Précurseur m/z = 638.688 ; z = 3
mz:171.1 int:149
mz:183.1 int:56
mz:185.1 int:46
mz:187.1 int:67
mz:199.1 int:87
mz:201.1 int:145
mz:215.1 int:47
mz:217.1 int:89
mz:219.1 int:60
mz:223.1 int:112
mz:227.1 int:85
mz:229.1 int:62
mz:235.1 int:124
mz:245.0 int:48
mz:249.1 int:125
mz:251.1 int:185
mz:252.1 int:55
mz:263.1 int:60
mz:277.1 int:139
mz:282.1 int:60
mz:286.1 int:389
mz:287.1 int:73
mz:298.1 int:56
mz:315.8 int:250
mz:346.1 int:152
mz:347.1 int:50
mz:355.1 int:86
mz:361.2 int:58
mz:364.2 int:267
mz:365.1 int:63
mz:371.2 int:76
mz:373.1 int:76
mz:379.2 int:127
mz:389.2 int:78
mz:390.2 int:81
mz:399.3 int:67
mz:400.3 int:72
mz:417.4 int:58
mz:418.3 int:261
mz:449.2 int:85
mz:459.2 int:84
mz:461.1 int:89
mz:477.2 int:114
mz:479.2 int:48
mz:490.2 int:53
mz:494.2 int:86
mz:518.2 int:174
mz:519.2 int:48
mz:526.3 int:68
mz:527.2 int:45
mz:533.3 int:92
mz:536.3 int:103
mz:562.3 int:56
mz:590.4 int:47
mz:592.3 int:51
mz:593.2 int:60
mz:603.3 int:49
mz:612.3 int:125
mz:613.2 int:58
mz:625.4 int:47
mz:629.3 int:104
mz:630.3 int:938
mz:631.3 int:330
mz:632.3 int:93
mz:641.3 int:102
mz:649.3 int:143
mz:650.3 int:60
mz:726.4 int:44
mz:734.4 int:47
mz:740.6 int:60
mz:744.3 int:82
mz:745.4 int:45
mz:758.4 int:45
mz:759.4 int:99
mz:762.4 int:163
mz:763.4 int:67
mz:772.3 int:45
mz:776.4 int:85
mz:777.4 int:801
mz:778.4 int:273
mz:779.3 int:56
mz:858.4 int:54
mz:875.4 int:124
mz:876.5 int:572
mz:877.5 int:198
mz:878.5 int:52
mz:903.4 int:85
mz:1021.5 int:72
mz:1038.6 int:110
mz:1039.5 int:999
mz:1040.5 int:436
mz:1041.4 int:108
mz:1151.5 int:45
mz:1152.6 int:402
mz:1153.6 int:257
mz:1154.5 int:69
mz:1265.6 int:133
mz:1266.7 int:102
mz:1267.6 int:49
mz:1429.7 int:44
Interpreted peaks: b2 (171.1), y2-NH3 (235.1), b3 (286.1), y5++ (315.8), a4 (371.2), y6++ (389.2), b4 (399.3), y3-H2O (400.3), y3 (418.3), y11+++ (477.2), y4 (533.3), y5-H2O (612.3), y5-H2O 13C (613.2), y5 (630.3), y5 13C (631.3), b6 (649.3), b6 13C (650.3), a7 (734.4), b7-H2O (744.3), b7-H2O 13C (745.4), y12++ (758.4), y6-H2O (759.4), b7 (762.4), b7 13C (763.4), y6 (777.4), y6 13C (778.4), b8 (875.4), y7 (876.5), y7 13C (877.5), b9 (1038.6), y8 (1039.5), y8 13C (1040.5), y9 (1152.6), y9 13C (1153.6), y10 (1265.6)
Top hit: LGDLSYLIYVFPDR(+10)PK(+8)
P(correct): 99%
Modified residues: a heavy SILAC label on R14 and a heavy SILAC label on K16
Taxon: Homo sapiens

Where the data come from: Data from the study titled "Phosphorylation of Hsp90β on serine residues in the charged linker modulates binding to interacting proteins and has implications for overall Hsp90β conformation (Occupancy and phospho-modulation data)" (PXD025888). The origin of the sample is Homo sapiens. Spectrometer: Orbitrap Fusion. Fragment m/z values are accurate only to about 0.5.